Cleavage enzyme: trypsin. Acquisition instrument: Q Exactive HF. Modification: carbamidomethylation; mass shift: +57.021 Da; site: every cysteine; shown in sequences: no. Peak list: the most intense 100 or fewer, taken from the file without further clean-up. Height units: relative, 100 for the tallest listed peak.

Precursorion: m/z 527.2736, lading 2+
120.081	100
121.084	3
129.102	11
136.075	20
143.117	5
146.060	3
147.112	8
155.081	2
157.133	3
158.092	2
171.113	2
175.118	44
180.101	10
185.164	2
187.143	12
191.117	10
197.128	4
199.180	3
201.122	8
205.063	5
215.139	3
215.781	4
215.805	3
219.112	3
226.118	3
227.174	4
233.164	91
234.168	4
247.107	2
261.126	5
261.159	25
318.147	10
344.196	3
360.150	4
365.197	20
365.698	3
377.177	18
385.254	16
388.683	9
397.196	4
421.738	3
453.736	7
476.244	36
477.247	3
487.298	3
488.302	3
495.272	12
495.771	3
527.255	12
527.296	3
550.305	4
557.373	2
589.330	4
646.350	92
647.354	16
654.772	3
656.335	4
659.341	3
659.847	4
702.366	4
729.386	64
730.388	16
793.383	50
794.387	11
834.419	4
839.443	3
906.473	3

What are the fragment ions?
120.081 [immonium F], 121.084 [immonium F isotope], 143.117 [GL-28 internal], 158.092 [y1-17], 171.113 [GL internal], 175.118 [y1], 205.063 [M(ox)G internal], 233.164 [a2], 234.168 [a2 isotope], 261.126 [LM(ox) internal], 261.159 [b2], 318.147 [LM(ox)G internal], 344.196 [b3-64], 360.150 [y3-17], 365.197 [y7-64^2], 365.698 [y7-64^2 isotope], 377.177 [y3], 388.683 [y7-17^2], 397.196 [y7^2], 421.738 [y8-64^2], 453.736 [y8^2], 476.244 [y4], 477.247 [y4 isotope], 495.272 [prec-64^2], 495.771 [prec-64^2 isotope], 589.330 [y5], 646.350 [y6], 647.354 [y6 isotope], 729.386 [y7-64], 730.388 [y7-64 isotope], 793.383 [y7], 794.387 [y7 isotope], 906.473 [y8]

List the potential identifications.
- FLM(ox)GLVSDR, 0.99